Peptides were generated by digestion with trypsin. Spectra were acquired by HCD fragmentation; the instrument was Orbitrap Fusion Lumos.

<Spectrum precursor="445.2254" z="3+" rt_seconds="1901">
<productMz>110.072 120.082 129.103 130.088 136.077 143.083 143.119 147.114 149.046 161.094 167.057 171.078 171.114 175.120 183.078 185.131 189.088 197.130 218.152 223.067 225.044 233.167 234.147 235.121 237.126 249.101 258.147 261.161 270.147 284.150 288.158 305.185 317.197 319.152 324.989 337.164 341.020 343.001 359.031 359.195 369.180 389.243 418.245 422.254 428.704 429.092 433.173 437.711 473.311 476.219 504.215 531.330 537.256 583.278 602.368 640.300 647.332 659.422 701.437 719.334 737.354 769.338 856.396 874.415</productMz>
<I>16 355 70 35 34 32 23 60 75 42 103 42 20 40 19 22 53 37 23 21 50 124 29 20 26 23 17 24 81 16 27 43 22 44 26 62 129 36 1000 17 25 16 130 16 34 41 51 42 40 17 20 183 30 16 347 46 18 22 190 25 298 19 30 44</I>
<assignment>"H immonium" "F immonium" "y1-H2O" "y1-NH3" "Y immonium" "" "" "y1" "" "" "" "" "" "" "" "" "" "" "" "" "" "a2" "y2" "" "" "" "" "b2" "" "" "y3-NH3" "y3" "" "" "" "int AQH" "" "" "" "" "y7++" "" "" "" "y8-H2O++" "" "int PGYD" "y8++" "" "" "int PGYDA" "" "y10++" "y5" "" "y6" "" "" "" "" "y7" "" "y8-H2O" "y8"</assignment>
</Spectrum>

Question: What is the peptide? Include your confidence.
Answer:
1. FLAQHPGYDASK - 0.99
Further peaks fit a co-eluting peptide: STVALTAAR, 2+, precursor 445.26. Ions: y1 (175.120) | b2 (189.088) | y3 (317.197) | b4 (359.195) | y4 (418.245) | y5 (531.330) | y6 (602.368) | y7 (701.437)